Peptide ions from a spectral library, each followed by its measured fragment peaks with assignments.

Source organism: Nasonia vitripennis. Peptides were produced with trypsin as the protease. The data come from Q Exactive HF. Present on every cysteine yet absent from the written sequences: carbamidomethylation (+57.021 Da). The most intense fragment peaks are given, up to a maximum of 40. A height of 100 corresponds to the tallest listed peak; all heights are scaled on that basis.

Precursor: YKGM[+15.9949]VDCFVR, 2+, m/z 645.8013
110.071 5
120.081 13 imm(F)
129.102 100
130.086 2
136.075 14 imm(Y)
147.112 5
175.119 10 y1
191.117 13
214.118 4
219.112 4
240.133 2
247.143 5
258.144 3
261.155 2
275.138 7 b2-NH3
292.164 17 b2
333.153 3
404.227 3 y3-NH3
532.270 11 y9-CH4SO²⁺
564.269 20 y9²⁺
579.274 3
581.285 12 y4
584.300 4
613.802 15 prec-CH4SO²⁺
641.323 3
642.324 4
696.309 11 y5
714.401 6
756.364 3
795.380 10 y6
805.375 2
856.414 4
857.418 9
877.462 5
878.416 4 y7-CH4SO
935.437 52 y8-CH4SO
937.432 7
942.407 3 y7
999.434 40 y8
1070.524 7
Est. probability: 0.99

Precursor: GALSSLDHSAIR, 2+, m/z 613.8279
86.097 96 imm(L/I)
101.071 17 a2
102.055 16
110.071 28 imm(H)
120.081 23
129.066 8 b2
129.102 100
130.086 22
136.075 41
147.113 43
155.080 6
173.092 25
173.128 6 int LS-CO
175.119 29 y1
197.128 9
201.087 37
201.123 18 int LS
226.119 6
229.117 7 int LD
242.149 21 b3
246.179 6
272.172 14
329.181 9 b4
356.068 6
358.067 7
446.272 8 y4
449.737 15 y8²⁺
493.259 28 y9²⁺
549.795 23 y10²⁺
583.330 37 y5
604.822 8 prec-H2O²⁺
698.354 31 y6
739.359 6
774.343 6
811.437 17 y7
826.381 7
887.445 6
898.472 39 y8
984.516 14
985.512 62 y9
Est. probability: 0.99